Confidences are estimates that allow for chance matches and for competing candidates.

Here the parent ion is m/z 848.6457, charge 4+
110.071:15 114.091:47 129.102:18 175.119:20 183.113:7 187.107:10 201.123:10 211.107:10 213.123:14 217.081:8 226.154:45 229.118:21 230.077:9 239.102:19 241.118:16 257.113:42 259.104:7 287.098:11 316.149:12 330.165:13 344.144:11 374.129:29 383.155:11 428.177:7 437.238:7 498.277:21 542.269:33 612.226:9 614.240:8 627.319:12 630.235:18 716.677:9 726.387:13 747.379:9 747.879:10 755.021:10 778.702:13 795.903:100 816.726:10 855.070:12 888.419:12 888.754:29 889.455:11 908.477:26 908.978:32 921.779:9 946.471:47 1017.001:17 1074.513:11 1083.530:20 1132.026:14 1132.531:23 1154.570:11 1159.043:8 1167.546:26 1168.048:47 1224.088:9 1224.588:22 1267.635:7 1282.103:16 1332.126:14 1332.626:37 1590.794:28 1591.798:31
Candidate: (ac)-VDSGNDVTDIADDGC(cam)PKPPEIAHGYVEHSVR 99%
PTMs: acetylation on the N-terminus and carbamidomethylation on C15 | Elemental formula: C143H219N41O53S | Monoisotopic mass: 3390.5423 Da | Matched intensity: 90% | Backbone bonds with an ion: 20 of 30 | Precursor neutral mass: 3390.554 Da | Order taken from the database: V1-D2, G4-D6, T8-D9, G14-C15, P16-K17, P19-I21, H28-V30
Labelled peaks: 795.903 is y14++ | 114.091 is a1+ | 946.471 is y8+ | 1168.048 is y21++ isotope | 226.154 is PK internal | 257.113 is b2+ | 1332.626 is y24++ isotope | 542.269 is y9++ | 908.978 is y16++ isotope | 1591.798 is y14+ isotope | 888.754 is y24+++ isotope | 374.129 is DSGN internal | 1590.794 is y14+ | 908.477 is y16++ | 1167.546 is y21++ | 1132.531 is y20++ isotope | 1224.588 is y22++ isotope | 498.277 is y4+ | 229.118 is a2+ | 1083.530 is y9+ | 175.119 is y1+ | 239.102 is b2-H2O+ | 630.235 is b6+ | 1017.001 is y18++ | 110.071 is immonium H | 1332.126 is y24++ | 1132.026 is y20++ | 330.165 is TDI internal | 726.387 is y6+ | 778.702 is y21+++ | 888.419 is y24+++ | 316.149 is a3+ | 627.319 is y5+ | 1154.570 is y10+ | 1074.513 is y19++ | 889.455 is y7+ | 287.098 is GND internal | 344.144 is b3+ | 383.155 is b4-H2O+ | 755.021 is y20+++ | 201.123 is VT internal | 187.107 is SV internal | 747.879 is y13++ isotope | 1224.088 is y22++ | 612.226 is b6-H2O+ | 230.077 is ND internal | 716.677 is y19+++ | 747.379 is y13++ | 1159.043 is y21-NH3++ | 217.081 is TD internal | 437.238 is PPEI internal | 259.104 is SGN internal | 183.113 is VT-H2O internal

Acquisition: Sample origin: Homo sapiens. Experimental condition: clinical group: histologically normal; time: adult; material: heart; extract: SDS-PAGE gel protein fractionation; method: gel fractionation, LTQ Orbitrap Elite; fraction: 21. Fragment ions were generated by HCD.